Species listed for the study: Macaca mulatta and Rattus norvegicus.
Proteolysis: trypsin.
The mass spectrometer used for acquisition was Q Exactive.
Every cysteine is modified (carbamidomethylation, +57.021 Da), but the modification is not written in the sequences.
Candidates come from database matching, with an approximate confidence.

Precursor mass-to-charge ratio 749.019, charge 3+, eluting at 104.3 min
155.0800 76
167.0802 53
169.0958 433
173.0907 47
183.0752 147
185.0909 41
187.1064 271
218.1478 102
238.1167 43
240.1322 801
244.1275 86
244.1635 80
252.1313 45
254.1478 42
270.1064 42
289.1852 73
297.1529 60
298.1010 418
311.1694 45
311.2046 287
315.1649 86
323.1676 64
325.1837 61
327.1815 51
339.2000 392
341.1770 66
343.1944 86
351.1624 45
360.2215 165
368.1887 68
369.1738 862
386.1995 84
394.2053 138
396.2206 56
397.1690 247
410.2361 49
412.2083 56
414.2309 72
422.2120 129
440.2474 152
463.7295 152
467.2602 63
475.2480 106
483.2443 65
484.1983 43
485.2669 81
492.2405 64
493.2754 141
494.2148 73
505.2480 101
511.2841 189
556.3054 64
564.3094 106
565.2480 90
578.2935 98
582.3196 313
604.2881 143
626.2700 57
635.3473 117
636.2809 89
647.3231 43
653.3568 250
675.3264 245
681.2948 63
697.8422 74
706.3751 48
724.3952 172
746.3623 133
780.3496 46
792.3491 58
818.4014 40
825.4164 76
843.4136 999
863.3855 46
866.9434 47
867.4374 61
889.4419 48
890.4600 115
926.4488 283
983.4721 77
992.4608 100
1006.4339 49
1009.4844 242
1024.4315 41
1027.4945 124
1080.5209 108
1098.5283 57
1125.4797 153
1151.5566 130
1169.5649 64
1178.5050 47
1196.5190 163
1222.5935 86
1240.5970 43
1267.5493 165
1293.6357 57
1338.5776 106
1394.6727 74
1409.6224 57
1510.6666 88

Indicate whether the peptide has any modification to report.
Yes (cyclisation to pyroglutamate on the N-terminus and phosphorylation on T15).

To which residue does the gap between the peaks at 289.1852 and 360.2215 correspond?
They sit 71.0363 apart, and that matches alanine (A) (residue mass 71.0371).

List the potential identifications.
(pyro)-QADVPAAVTAAAATT(ph)PAAEDAAAK (very high)

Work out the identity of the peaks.
155.0800 (a2), 183.0752 (b2), 218.1478 (y2), 240.1322 (internal PAA), 244.1275 (internal TAA), 270.1064 (a3), 289.1852 (y3), 298.1010 (b3), 315.1649 (internal TAAA), 339.2000 (internal VPAA), 343.1944 (y4-NH3), 360.2215 (y4), 369.1738 (a4), 397.1690 (b4), 422.2120 (y9++), 440.2474 (internal PAAVT), 463.7295 (y10-H3PO4++), 475.2480 (y5), 484.1983 (internal PAAED), 511.2841 (internal PAAVTA), 604.2881 (y6), 675.3264 (y7), 746.3623 (y8), 818.4014 (b9-H2O), 843.4136 (y9), 889.4419 (b10-H2O), 926.4488 (y10-H3PO4), 1024.4315 (y10), 1027.4945 (y11-H3PO4), 1098.5283 (y12-H3PO4), 1125.4797 (y11), 1169.5649 (y13-H3PO4), 1178.5050 (y12-H2O), 1196.5190 (y12), 1240.5970 (y14-H3PO4), 1267.5493 (y13), 1338.5776 (y14), 1409.6224 (y15), 1510.6666 (y16)

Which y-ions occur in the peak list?
y2, y3, y4, y5, y6, y7, y8, y9, y10, y11, y12, y13, y14, y15 and y16.